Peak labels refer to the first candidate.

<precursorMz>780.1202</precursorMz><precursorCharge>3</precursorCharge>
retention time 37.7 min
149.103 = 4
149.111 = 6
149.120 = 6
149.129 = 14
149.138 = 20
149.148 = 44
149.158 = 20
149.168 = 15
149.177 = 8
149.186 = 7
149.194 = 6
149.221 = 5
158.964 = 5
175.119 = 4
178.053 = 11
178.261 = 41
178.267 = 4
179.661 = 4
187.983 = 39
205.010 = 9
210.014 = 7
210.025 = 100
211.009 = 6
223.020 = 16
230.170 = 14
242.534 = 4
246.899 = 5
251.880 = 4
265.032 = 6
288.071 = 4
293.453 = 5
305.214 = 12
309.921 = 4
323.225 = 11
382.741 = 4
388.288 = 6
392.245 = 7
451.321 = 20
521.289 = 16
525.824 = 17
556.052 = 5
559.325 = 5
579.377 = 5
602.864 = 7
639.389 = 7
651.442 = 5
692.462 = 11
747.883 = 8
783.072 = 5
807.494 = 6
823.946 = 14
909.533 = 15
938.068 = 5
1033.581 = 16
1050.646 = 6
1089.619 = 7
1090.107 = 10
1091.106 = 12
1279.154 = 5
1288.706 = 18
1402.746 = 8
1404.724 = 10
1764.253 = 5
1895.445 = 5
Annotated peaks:
305.21  cleaved tag
392.25  b1
451.32  y1
521.29  b2
525.82  b4^2
579.38  y2
602.86  b6^2
692.46  y3
807.49  y4
823.95  b10^2
909.53  y11^2
1033.58  y6
1050.65  b4
1288.71  y9
Assignment: (tmtpro)-SEPK(tmtpro)PGTPEDLQK(tmtpro) (prob. 0.99)
Formula: C85[13C]21H175N19[15N]6O32 | Theoretical neutral mass: 2337.3362 Da | Precursor mass error: +1.1 ppm | Cleavages seen: 9 of 12 | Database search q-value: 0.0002 | Protein's organism: Mus musculus | Residues the ladder does not order: P3-K4, P5-G6, P8-E9

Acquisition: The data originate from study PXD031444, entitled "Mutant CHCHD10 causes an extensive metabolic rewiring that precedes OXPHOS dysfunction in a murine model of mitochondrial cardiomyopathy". Origin (species): Mus musculus. Sample details: material: heart. Proteins were cut into peptides with trypsin. Mass spectrometer: Orbitrap Fusion Lumos. Fragmentation method: HCD.